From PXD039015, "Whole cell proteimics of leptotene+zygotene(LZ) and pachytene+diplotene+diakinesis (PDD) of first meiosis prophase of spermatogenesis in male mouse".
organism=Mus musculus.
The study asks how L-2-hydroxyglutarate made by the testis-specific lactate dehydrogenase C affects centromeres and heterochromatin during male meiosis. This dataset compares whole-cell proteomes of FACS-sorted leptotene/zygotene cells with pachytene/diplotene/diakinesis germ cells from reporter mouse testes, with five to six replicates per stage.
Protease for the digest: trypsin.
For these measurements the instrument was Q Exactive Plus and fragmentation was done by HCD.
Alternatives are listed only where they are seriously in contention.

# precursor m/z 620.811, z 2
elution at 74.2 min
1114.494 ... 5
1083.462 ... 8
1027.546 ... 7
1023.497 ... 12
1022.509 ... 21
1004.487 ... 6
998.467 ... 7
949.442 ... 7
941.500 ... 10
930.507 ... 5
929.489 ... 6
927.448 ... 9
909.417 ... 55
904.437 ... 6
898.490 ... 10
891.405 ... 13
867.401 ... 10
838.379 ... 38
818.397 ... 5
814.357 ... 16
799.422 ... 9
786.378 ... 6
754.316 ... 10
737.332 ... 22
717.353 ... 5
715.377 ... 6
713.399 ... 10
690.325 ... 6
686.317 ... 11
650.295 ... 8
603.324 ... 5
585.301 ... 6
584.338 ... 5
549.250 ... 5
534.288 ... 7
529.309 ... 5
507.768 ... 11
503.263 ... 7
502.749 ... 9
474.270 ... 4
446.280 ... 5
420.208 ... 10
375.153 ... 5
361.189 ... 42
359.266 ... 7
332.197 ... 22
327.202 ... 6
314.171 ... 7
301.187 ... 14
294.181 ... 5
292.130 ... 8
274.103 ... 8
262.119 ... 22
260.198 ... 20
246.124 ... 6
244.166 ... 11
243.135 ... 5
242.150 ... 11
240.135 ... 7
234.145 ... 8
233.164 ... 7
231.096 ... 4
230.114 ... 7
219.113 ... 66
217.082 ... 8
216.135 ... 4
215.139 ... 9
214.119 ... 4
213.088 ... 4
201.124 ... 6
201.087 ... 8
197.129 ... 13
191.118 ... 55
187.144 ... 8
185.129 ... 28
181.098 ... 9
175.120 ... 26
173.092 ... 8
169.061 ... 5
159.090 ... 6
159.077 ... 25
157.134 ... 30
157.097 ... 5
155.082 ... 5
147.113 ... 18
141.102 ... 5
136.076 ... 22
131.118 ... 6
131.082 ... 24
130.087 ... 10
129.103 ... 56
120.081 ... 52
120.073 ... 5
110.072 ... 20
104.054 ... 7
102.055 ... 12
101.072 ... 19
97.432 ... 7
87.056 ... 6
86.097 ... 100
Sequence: AFIATSTEGTDK
Match probability: 0.99
Not ruled out: nothing close
PTMs: none
Share of listed intensity explained: 43%
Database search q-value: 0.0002
From protein: Biorientation of chromosomes in cell division protein 1-like 1 (Bod1l, E9Q6J5)
Position in protein: 1494-1505
Precursor neutral mass: 1239.607 Da
Residues whose order the peaks leave open: A1-F2, G9-D11
Peaks accounted for:
  86.097 imm L/I
  102.055 imm E
  120.081 imm F
  129.103 y1-18
  130.087 y1-17
  147.113 y1
  191.118 a2
  219.113 b2
  274.103 GTD internal
  332.197 b3
  375.153 STEG internal
  420.208 y4
  502.749 y10-18(2+)
  549.250 y5
  650.295 y6
  737.332 y7
  838.379 y8
  891.405 y9-18
  909.417 y9
  1004.487 y10-18
  1022.509 y10